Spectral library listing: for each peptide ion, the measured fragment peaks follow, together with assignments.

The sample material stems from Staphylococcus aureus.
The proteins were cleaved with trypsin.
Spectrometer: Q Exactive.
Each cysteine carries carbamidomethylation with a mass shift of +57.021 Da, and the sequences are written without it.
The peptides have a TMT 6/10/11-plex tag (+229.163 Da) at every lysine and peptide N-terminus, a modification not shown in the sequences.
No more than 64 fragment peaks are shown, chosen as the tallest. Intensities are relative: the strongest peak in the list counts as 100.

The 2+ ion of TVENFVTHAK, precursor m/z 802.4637
110.072 19.4 = immonium H
120.081 3.1 = immonium F
155.126 5.4
173.150 10.7
175.156 6.5
186.153 4.3
188.160 7.5
209.103 3.2 = internal HA
230.170 100.0 = whole tag
239.114 3.4 = internal TH
248.181 3.3
287.191 9.6
303.223 17.5 = a1
313.207 3.3
331.218 52.1 = b1
376.276 68.6 = y1
386.260 4.7
402.291 14.5 = a2
412.276 5.7 = b2-H2O
430.286 32.1 = b2
447.313 87.4 = y2
531.334 10.7 = a3
576.355 3.9
579.311 3.4 = b8++
584.372 70.9 = y3
614.831 3.5 = b9++
641.392 2.9
645.376 8.8 = a4
667.409 3.3 = y4-H2O
673.372 54.9 = b4
685.419 80.8 = y4
784.489 30.8 = y5
792.445 31.8 = a5
820.440 71.4 = b5
891.515 11.8 = a6
919.508 61.6 = b6
931.557 21.4 = y6
976.531 11.1
992.561 4.7 = a7
999.490 3.0
1002.547 23.9 = b7-H2O
1020.556 53.5 = b7
1028.576 4.7 = y7-NH3
1045.599 27.4 = y7
1095.616 3.1
1111.609 2.8
1113.590 3.3
1117.651 50.3
1129.620 13.1 = a8
1139.605 11.1 = b8-H2O
1156.631 5.8 = y8-H2O
1157.615 31.9 = b8
1174.642 25.2 = y8
1184.627 2.7
1228.652 16.7 = b9
1246.662 8.6
1273.711 21.1 = y9
1374.758 19.3
1427.784 3.2
1428.774 14.4
1431.783 11.2
1445.795 42.2
1541.885 2.8
1559.895 20.7
Match probability: 0.99

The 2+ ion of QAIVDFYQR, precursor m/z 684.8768
101.071 7.1 = immonium Q
110.071 3.8
112.087 5.6 = immonium R-NH3
113.071 6.2
116.071 5.2
120.081 27.2 = immonium F
136.076 35.5 = immonium Y
158.092 7.3 = y1-NH3
173.150 5.5
175.119 44.0 = y1
186.153 3.7
188.159 5.9
199.180 8.2
215.103 4.1 = internal VD
230.170 61.2 = whole tag
247.197 4.1
268.140 7.0
283.144 4.8
286.151 14.7 = y2-NH3
287.191 5.0
292.129 5.7 = internal YQ
303.177 4.9 = y2
319.111 4.9
324.136 5.9
330.233 17.9 = a1
352.132 6.2
358.228 37.5 = b1
359.171 4.2
376.275 16.1
401.271 6.0 = a2
423.169 11.3
429.266 37.1 = b2
432.187 6.5
433.296 4.4
449.214 7.2 = y3-NH3
466.241 5.3 = y3
490.318 9.4
514.355 6.9 = a3
542.350 36.0 = b3
585.356 5.7
591.366 12.8
596.283 5.2 = y4-NH3
613.308 100.0 = y4
641.418 14.5 = b4
720.408 17.8
728.335 7.6 = y5
739.418 3.9 = b5-NH3
756.444 88.6 = b5
827.403 11.0 = y6
833.492 17.8
875.518 7.2 = a6
880.460 4.9
903.513 30.0 = b6
940.488 12.2 = y7
946.575 6.2
1011.524 27.3 = y8
1038.583 4.2 = a7
1066.577 9.3 = b7
1122.554 4.3
1139.572 10.4
1193.584 4.8
1196.596 3.9
1210.610 24.4
1351.718 7.2
Match probability: 0.99

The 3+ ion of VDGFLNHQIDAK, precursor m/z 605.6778
101.071 7.1 = immonium Q
110.072 100.0 = immonium H
120.081 5.1 = immonium F
155.093 6.3
196.145 1.9
207.088 2.6
214.155 3.1
217.072 2.2
224.114 3.5 = internal NH-CO
228.134 1.7 = internal LN
230.170 23.2 = whole tag
235.082 4.1
249.098 2.8
252.109 5.5 = internal NH
266.125 6.9 = internal HQ
301.244 3.9 = a1
329.238 6.8 = b1
346.114 2.4
363.141 1.7
376.276 16.6 = y1
380.167 2.1 = internal NHQ
444.266 18.0 = b2
446.310 1.7
447.313 51.4 = y2
501.287 10.8 = b3
506.281 1.6
544.330 1.8 = y3-H2O
561.336 1.8
562.340 47.3 = y3
647.352 1.6
648.355 39.0 = b4
674.421 1.7
675.424 47.5 = y4
685.408 3.0
733.445 8.6 = a5
760.441 1.5
761.439 30.2 = b5
778.465 7.0
785.472 8.4 = y5-H2O
786.456 12.2 = y5-NH3
803.482 17.9 = y5
813.473 1.4
847.487 9.6 = a6
874.481 2.7
875.482 69.1 = b6
905.504 7.3
940.541 6.1 = y6
967.519 9.3
984.547 8.1 = a7
994.530 2.8 = b7-H2O
995.514 5.5 = b7-NH3
1002.520 2.0
1012.541 30.4 = b7
1029.568 17.8
1095.577 2.9
1112.605 3.3 = a8
1123.574 9.7 = b8-NH3
1140.600 12.9 = b8
1239.714 15.4
1351.688 2.0 = b10-NH3
1368.714 2.0 = b10
1659.913 3.5
1780.964 4.8
1797.991 6.5
Match probability: 0.99

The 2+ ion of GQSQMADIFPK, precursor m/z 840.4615
110.071 2.4
120.081 4.8 = immonium F
136.076 1.7
173.150 3.0
175.119 1.6
176.160 3.2
186.153 1.9
188.160 2.6
230.170 43.0 = whole tag
248.181 3.7
259.197 1.6 = a1
282.108 1.7
287.191 6.3 = b1
301.243 2.8
315.202 1.6
329.238 5.0
376.275 17.8 = y1
379.160 1.5
381.194 1.5
387.255 6.7 = a2
415.250 12.9 = b2
435.154 1.6
442.322 3.5
472.325 2.7
473.328 100.0 = y2
474.287 3.6 = a3
478.230 1.8
502.282 8.5 = b3
519.308 3.2
555.407 1.9
602.345 5.9 = a4
612.331 2.0 = b4-H2O
620.396 23.0 = y3
630.340 21.0 = b4
684.449 2.9
733.386 4.7 = a5
733.481 18.5 = y4
761.381 15.1 = b5
771.780 3.2
804.423 2.6 = a6
817.463 3.0
832.417 10.5 = b6
848.507 6.0 = y5
875.461 2.1
919.544 7.0 = y6
929.432 1.5 = b7-H2O
930.417 3.6 = b7-NH3
946.443 1.8
947.444 80.0 = b7
996.520 1.6
1032.533 3.6 = a8
1050.583 5.7 = y7
1060.528 31.7 = b8
1134.575 2.1
1178.646 1.6 = y8
1179.603 7.1 = a9
1190.569 1.7 = b9-NH3
1207.597 30.2 = b9
1265.677 2.9 = y9
1322.655 1.6
1450.757 3.6
1504.776 1.8
1521.793 8.2
1661.908 5.3
Match probability: 0.99

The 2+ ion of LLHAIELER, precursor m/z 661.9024
102.055 4.9 = immonium E
110.071 25.0 = immonium H
112.087 9.9 = immonium R-NH3
113.071 4.2
115.087 3.9
116.071 6.6
120.081 4.9
155.126 4.9
158.092 10.9 = y1-NH3
173.149 6.4
175.119 99.6 = y1
176.159 7.2
185.128 4.4 = internal AI
186.153 4.4
188.159 7.7
209.103 9.7 = internal HA
215.139 5.4 = internal IE-CO
230.170 99.1 = whole tag
243.134 11.6 = internal IE
248.180 4.1
251.150 9.3 = internal LH
269.124 8.7
283.204 4.4
287.134 9.3 = y2-NH3
304.161 6.3 = y2
314.170 5.9 = internal AIE
315.259 43.3 = a1
322.187 15.5 = internal LHA
342.270 4.4
343.254 88.6 = b1
400.218 8.4 = y3-NH3
417.245 39.6 = y3
428.343 12.3 = a2
435.271 9.2 = internal LHAI
451.229 8.7 = internal HAIE
456.338 63.1 = b2
546.287 9.9 = y4
564.313 12.5
565.401 14.3 = a3
593.396 94.5 = b3
634.412 3.7
636.439 6.0 = a4
659.372 16.6 = y5
664.433 100.0 = b4
677.397 6.5
693.354 6.7
730.408 48.7 = y6
749.522 18.9 = a5
777.517 43.5 = b5
806.437 4.1
850.440 6.9 = y7-NH3
867.467 78.3 = y7
878.565 12.9 = a6
906.560 98.3 = b6
963.523 3.7 = y8-NH3
980.551 69.2 = y8
1019.643 22.6 = b7
1093.636 27.8
1147.646 8.9
1148.677 14.5
1148.686 4.9 = b8
1150.658 7.9
1164.672 57.3
1304.788 5.5
Match probability: 0.99

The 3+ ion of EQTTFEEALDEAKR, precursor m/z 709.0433
101.071 5.5 = immonium Q
102.055 19.6 = immonium E
112.087 5.7 = immonium R-NH3
120.081 29.5 = immonium F
173.149 4.4
175.119 39.9 = y1
187.144 14.5
215.139 7.3
230.170 52.1 = whole tag
259.092 6.2 = internal EE
277.118 8.0 = internal FE
331.217 13.6 = a1
359.212 28.7 = b1
459.276 6.0 = a2
487.271 19.5 = b2
515.350 7.1 = y2-NH3
532.376 3.7 = y2
543.380 3.7
558.344 4.0 = internal EAK
560.323 5.7 = a3
570.308 4.9 = b3-H2O
586.386 9.2 = y3-NH3
588.318 17.3 = b3
603.413 27.5 = y3
653.345 4.7
671.355 18.5 = b4-H2O
714.444 8.9 = y4-H2O
715.428 8.4 = y4-NH3
732.455 100.0 = y4
787.450 5.9
808.439 4.9 = a5
818.423 9.8 = b5-H2O
830.455 17.3 = y5-NH3
836.433 23.8 = b5
847.482 20.4 = y5
937.481 4.8 = a6
943.539 6.2 = y6-NH3
960.566 13.1 = y6
965.476 31.1 = b6
983.998 22.1
1031.603 40.8 = y7
1094.518 25.6 = b7
1142.635 3.7 = y8-H2O
1160.645 22.9 = y8
1165.556 15.7 = b8
1278.637 3.8 = b9
1289.673 8.1
1289.689 6.9 = y9
1348.751 9.2
1393.665 16.5 = b10
1436.756 12.8 = y10
1537.802 13.6 = y11
1638.850 13.1 = y12
1651.857 6.0
1749.881 9.6 = y13-NH3
1766.909 11.4 = y13
1798.925 5.9
1895.951 8.7
1912.008 5.4
1949.973 9.0
1967.990 62.8
2066.083 33.9
2081.082 8.4
2107.104 11.7
Match probability: 0.99